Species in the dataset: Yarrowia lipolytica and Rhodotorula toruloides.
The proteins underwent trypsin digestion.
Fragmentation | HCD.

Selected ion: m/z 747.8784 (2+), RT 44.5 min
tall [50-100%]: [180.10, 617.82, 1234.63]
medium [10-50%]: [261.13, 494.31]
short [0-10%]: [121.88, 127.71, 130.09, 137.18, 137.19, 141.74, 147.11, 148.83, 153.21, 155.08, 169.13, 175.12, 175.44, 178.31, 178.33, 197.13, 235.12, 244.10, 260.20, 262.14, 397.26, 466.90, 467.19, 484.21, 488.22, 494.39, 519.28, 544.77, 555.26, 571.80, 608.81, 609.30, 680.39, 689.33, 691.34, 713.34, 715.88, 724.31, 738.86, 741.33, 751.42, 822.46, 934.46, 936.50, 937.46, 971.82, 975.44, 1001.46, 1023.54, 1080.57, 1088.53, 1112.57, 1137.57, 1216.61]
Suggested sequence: LM[Oxidation]PGGSNAAWPHIK (99%)
Theoretical neutral mass: 1493.7449 Da; Matched intensity: 66%; Cleavages seen: 13 of 13; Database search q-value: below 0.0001; Neutral mass: 1493.742 Da; Cleavage: one end was not made by the enzyme; Order not shown by the fragments: none
Fragment assignments: 130.09 (y1-NH3), 147.11 (y1), 155.08 (internal PG), 197.13 (b2-CH4SO), 235.12 (internal PH), 260.20 (y2), 261.13 (b2), 397.26 (y3), 494.31 (y4), 608.81 (y12-H2O++), 609.30 (y12-NH3++), 617.82 (y12++), 680.39 (y5), 691.34 (y13++), 751.42 (y6), 822.46 (y7), 936.50 (y8), 1001.46 (b10), 1023.54 (y9), 1080.57 (y10), 1137.57 (y11), 1216.61 (y12-H2O), 1234.63 (y12)